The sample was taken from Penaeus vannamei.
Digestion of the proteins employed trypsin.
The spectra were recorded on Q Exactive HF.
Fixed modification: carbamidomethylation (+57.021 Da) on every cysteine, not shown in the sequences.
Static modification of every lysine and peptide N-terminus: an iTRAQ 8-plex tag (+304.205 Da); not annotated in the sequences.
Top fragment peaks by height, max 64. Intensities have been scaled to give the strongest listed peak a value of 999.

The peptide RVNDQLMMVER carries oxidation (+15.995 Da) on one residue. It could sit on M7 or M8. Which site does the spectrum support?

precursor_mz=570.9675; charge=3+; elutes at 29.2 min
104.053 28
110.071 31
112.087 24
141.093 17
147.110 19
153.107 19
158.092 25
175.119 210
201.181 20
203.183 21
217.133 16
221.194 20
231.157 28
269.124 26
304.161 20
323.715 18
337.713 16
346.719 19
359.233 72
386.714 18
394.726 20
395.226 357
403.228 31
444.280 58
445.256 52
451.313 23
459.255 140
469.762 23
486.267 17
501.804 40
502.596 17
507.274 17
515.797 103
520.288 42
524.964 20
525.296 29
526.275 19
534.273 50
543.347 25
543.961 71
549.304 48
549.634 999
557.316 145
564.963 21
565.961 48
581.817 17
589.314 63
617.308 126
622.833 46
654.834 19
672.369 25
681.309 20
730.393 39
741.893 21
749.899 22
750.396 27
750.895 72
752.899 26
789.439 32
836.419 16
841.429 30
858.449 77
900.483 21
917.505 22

The evidence from y4 at 534.273 and b7^2+ at 589.314 fits M7 and not M8. Modification site M7, peptide RVNDQLM[Oxidation]MVER.

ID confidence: 98%
Fragment annotation: {"y1": 175.119, "y2": 304.161, "y3": 403.228, "y4": 534.273, "y5": 681.309, "b1^2+": 231.157, "b3^2+": 337.713, "b4": 789.439, "b4^2+": 395.226, "b5": 917.505, "b5^2+": 459.255, "b6^2+": 515.797, "b7^2+": 589.314, "b8^2+": 654.834, "y1-NH3": 158.092, "y5-CH4SO": 617.308, "y7-CH4SO": 858.449, "b2-NH3": 543.347, "b4-NH3^2+": 386.714, "b5-NH3": 900.483, "b6-NH3^2+": 507.274, "parent-CH4SO^3+": 549.634, "parent-H2O^3+": 564.963, "immonium M": 104.053, "immonium R-NH3": 112.087}